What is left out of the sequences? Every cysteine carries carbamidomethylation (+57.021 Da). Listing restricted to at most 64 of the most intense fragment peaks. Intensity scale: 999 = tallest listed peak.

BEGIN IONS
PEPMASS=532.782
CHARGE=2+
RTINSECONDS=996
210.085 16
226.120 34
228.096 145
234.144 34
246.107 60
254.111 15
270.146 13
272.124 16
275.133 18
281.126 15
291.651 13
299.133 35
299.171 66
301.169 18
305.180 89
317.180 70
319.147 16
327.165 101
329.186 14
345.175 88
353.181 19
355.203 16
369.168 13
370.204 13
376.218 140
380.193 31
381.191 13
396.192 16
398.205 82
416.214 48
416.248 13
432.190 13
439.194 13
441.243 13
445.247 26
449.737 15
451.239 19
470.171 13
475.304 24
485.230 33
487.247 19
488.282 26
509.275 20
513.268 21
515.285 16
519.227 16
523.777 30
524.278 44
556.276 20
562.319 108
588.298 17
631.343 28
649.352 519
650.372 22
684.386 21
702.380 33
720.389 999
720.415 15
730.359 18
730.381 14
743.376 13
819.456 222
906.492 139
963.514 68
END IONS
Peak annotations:
234.144  y2+
305.180  y3+
376.218  y4+
562.319  y6+
649.352  y7+
720.389  y8+
819.456  y9+
906.492  y10+
963.514  y11+
246.107  b3+
345.175  b4+
416.214  b5+
631.343  y7-H2O+
702.380  y8-H2O+
228.096  b3-H2O+
327.165  b4-H2O+
398.205  b5-H2O+
485.230  b6-H2O+
317.180  a4+
523.777  prec-H2O++
524.278  prec-NH3++
Candidates, best first: {"TGSVASSVAASK": 0.99}
Mods: none; Molecular formula: C43H77N13O18; Cleavages seen: 9 of 11; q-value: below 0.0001; From protein: non-specific protein-tyrosine kinase (CCNA_00163, A0A0H3C4L4); Position in protein: 369-380

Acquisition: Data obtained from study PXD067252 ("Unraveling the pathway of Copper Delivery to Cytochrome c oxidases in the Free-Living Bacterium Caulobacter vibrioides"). organism=Caulobacter vibrioides NA1000. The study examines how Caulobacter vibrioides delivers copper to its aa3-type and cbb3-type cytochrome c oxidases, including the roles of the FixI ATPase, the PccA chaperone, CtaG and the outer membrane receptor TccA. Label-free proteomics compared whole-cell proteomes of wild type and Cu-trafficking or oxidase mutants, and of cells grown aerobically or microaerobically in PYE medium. Sample conditions: strain: NA1000; material: whole cells. Proteins were cut into peptides with trypsin. Measurements were performed with timsTOF Pro as the instrument.